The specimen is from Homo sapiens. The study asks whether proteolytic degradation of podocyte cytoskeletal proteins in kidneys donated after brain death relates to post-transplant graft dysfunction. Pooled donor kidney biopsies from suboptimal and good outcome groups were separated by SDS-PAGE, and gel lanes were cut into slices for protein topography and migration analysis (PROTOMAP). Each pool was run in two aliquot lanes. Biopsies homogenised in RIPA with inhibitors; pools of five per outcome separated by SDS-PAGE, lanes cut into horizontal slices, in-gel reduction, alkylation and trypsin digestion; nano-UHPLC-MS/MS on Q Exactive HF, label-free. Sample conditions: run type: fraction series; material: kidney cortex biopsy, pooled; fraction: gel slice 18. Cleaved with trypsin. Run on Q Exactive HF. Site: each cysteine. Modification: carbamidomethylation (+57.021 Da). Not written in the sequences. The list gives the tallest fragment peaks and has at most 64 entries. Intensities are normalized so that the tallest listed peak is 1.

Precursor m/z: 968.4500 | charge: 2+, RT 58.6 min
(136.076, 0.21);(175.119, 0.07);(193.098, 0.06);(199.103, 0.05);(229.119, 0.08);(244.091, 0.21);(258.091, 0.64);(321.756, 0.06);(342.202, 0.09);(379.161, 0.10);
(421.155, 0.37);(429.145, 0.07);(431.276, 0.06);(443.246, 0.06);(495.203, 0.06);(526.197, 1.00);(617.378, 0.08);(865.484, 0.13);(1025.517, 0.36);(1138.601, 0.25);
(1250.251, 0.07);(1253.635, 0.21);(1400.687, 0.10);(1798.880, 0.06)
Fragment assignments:
136.076: immonium Y
175.119: y1
244.091: b3
431.276: y3
617.378: y5
865.484: y7
1025.517: y8
1138.601: y9
1253.635: y10
1400.687: y11
What it could be:
  DAGYEFDICFTSVQKR (99%)
Modifications: only the fixed ones
Molecular formula: C85H126N22O28S
Precursor mass error: +1.1 ppm
Explained intensity: 38%
Bond coverage: 9 of 15
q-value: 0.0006
Protein: Phosphoglycerate mutase 1 (PGAM1, P18669)
Protein positions: 47-62
Precursor neutral mass: 1934.885 Da
Stretches of unproven order: D1-G3, Y4-E5, F10-T11, S12-V13, Q14-K15